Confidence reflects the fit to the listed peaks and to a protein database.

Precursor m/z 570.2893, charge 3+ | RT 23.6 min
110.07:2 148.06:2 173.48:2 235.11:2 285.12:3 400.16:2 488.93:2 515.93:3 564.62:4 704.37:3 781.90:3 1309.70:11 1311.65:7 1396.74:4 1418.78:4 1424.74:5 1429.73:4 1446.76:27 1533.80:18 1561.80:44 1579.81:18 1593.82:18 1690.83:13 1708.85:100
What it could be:
- DFHAERAAREKIHE 90%
Mods: none | Elemental formula: C73H113N25O23 | Monoisotopic mass: 1707.8441 Da | Share of listed intensity explained: 84% | Backbone bonds with an ion: 6 of 13 | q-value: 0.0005 | Protein match: Optineurin (OPTN, Q96CV9) | Protein positions: 474-487 | Protein's organism: Homo sapiens
Identified fragments: y(1) = 148.06; y(2) = 285.12; y(11) = 1309.70; y(12) = 1446.76; y(13) = 1593.82; b(3) = 400.16; b(11) = 1311.65; b(12) = 1424.74; b(13) = 1561.80; y(12)-NH3 = 1429.73; a(2) = 235.11; a(12) = 1396.74; a(13) = 1533.80; prec-NH3 3+ = 564.62; prec = 1708.85; imm. H = 110.07

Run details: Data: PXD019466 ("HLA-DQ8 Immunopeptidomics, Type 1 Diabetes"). Taxon: Homo sapiens. Digestion enzyme: none used. Mass spectrometer: Orbitrap Fusion.